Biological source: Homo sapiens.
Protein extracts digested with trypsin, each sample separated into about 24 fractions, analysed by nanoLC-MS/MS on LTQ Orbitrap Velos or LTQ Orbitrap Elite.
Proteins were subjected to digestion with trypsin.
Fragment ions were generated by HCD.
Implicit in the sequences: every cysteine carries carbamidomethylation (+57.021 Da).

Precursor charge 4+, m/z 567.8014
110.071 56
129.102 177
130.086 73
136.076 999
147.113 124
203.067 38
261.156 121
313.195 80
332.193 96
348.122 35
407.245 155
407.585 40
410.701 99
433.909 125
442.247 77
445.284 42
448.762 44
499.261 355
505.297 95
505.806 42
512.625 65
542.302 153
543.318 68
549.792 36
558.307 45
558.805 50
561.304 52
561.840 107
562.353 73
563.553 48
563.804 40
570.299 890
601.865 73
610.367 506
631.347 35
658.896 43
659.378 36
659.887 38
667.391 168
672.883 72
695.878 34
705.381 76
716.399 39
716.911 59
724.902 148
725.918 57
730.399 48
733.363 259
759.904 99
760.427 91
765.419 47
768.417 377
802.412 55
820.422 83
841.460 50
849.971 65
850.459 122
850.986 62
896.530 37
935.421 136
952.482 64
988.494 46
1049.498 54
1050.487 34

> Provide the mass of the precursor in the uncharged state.
2267.176 Da [(m/z − 1.00728) × 4].

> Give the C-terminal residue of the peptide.
Lysine, written K.

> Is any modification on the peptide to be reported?
No.

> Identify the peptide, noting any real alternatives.
RGVEGAYSDNPIIRHASIANK, probability 99%

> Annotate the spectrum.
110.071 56 imm H
129.102 177 y1-H2O
130.086 73 y1-NH3
136.076 999 imm Y
147.113 124 y1
203.067 38 int(SD)
261.156 121 y2
313.195 80 b3
332.193 96 y3
348.122 35 unassigned
407.245 155 y11+++
407.585 40 unassigned
410.701 99 b8++
433.909 125 unassigned
442.247 77 unassigned
445.284 42 unassigned
448.762 44 y8++
499.261 355 b5
505.297 95 y9++
505.806 42 unassigned
512.625 65 unassigned
542.302 153 a6
543.318 68 unassigned
549.792 36 unassigned
558.307 45 unassigned
558.805 50 unassigned
561.304 52 unassigned
561.840 107 y10++
562.353 73 unassigned
563.553 48 unassigned
563.804 40 unassigned
570.299 890 b6
601.865 73 unassigned
610.367 506 y11++
631.347 35 unassigned
658.896 43 unassigned
659.378 36 unassigned
659.887 38 unassigned
667.391 168 y12++
672.883 72 unassigned
695.878 34 unassigned
705.381 76 unassigned
716.399 39 unassigned
716.911 59 unassigned
724.902 148 y13++
725.918 57 unassigned
730.399 48 unassigned
733.363 259 b7
759.904 99 y14-NH3++
760.427 91 unassigned
765.419 47 unassigned
768.417 377 y14++
802.412 55 unassigned
820.422 83 unassigned
841.460 50 unassigned
849.971 65 unassigned
850.459 122 unassigned
850.986 62 unassigned
896.530 37 unassigned
935.421 136 b9
952.482 64 unassigned
988.494 46 unassigned
1049.498 54 unassigned
1050.487 34 unassigned

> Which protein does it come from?
N-acetylglucosamine-1-phosphotransferase subunits alpha/beta (GNPTAB, Q3T906), residues 574 to 594.

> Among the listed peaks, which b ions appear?
b3, b5, b6, b7, b8 and b9.

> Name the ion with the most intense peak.
The signal at m/z 136.076 is annotated imm Y: the immonium ion of tyrosine.

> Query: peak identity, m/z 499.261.
That peak, m/z 499.261, is b5: the first 5 residues (RGVEG), charge 1+.